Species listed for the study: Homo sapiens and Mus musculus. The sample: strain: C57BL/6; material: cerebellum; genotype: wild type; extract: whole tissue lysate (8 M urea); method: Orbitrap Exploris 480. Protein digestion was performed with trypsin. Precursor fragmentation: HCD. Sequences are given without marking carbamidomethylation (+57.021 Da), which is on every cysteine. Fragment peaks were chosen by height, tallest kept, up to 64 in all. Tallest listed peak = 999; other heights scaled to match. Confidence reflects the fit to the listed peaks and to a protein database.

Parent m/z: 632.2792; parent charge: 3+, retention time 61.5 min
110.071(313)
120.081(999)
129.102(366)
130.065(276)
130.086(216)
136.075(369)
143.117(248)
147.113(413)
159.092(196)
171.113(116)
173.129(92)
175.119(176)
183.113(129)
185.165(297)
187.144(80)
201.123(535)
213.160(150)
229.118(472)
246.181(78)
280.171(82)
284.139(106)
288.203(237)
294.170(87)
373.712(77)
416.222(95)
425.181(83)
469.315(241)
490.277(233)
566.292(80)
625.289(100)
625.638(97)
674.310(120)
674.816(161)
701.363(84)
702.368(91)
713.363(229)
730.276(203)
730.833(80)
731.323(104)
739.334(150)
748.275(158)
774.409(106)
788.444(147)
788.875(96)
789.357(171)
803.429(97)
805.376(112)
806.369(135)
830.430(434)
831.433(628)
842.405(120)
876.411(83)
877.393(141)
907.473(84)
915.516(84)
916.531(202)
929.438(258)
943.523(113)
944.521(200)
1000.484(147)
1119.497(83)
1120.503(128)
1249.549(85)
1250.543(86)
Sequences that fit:
  HDSSYGTFASEFYDLR [0.99]
Theoretical neutral mass: 1893.8170 Da | Intensity explained: 26% | Bond coverage: 7 of 15 | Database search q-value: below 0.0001 | From protein: DOMON domain-containing protein FRRS1L (Frrs1l, B1AXV0) | Location: 59-74 | Protein's organism: Mus musculus | Observed mass: 1893.816 Da | Residues whose order the peaks leave open: H1-F8, Y13-D14
Peak identities: 120.081 -> F immonium | 136.075 -> Y immonium | 110.071 -> H immonium | 929.438 -> y7 | 288.203 -> y2 | 713.363 -> y5 | 730.276 -> b7-18 | 175.119 -> y1 | 1000.484 -> y8 | 842.405 -> y6 | 566.292 -> y4